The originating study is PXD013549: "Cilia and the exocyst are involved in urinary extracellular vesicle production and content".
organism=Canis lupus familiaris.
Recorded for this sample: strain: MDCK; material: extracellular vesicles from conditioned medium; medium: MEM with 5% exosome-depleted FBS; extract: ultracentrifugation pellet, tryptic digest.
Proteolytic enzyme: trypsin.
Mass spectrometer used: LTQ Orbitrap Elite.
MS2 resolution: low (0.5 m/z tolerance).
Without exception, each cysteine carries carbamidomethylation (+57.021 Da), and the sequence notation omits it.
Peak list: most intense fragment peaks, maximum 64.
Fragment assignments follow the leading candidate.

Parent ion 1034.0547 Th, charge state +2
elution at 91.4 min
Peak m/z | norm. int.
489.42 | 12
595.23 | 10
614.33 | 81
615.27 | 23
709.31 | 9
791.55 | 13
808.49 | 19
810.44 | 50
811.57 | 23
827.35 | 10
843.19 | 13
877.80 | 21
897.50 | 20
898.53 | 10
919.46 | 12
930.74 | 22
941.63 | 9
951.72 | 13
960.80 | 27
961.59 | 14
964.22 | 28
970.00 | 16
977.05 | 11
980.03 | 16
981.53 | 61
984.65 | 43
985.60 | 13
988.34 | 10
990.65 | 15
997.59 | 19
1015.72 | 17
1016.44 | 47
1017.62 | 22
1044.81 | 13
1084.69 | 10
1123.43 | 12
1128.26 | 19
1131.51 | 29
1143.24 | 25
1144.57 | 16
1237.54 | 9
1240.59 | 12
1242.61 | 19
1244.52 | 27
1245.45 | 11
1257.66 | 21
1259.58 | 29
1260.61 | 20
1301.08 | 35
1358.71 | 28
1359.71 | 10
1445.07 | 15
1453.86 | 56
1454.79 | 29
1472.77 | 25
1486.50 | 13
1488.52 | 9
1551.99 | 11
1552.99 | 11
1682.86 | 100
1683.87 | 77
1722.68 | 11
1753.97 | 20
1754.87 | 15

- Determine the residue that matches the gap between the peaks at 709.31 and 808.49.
  Measured gap 99.18 versus residue mass 99.07: a match to valine (V).

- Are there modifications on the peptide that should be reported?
  No, none.

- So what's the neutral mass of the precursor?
  The m/z less the proton mass (1.00728), all multiplied by 2, is 2066.095 Da.

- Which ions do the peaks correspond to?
  614.33 (y6); 810.44 (y8 +PV); 897.50 (y9 +S); 984.65 (y10 +S); 1131.51 (y11 +F); 1259.58 (y12 +Q); 1358.71 (y13 +V); 1472.77 (y14 +N); 1682.86 (y16 +PL); 1753.97 (y17 +A); 941.63 (y18^2+ +K); 970.00 (y19^2+ +G); 595.23 (b7); 709.31 (b8 +N); 808.49 (b9 +V); 1257.66 (b13); 1453.86 (b15 +PV); 1242.61 (y12-NH3); 919.46 (b10-NH3); 1240.59 (b13-NH3); 615.27 (y6 13C); 811.57 (y8 13C); 898.53 (y9 13C); 985.60 (y10 13C); 1260.61 (y12 13C); 1359.71 (y13 13C); 1454.79 (b15 13C); 1683.87 (y16 13C); 1754.87 (y17 13C)

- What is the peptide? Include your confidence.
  {"GAGKAPLNVQFSSPVPGDAVR": 0.99}

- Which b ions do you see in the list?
  b7, b8, b9, b13 and b15.

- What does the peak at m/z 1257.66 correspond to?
  m/z 1257.66 = b13; the first 13 residues (GAGKAPLNVQFSS), charge 1+.

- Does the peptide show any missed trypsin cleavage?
  No cut occurred after K4, so the count is 1.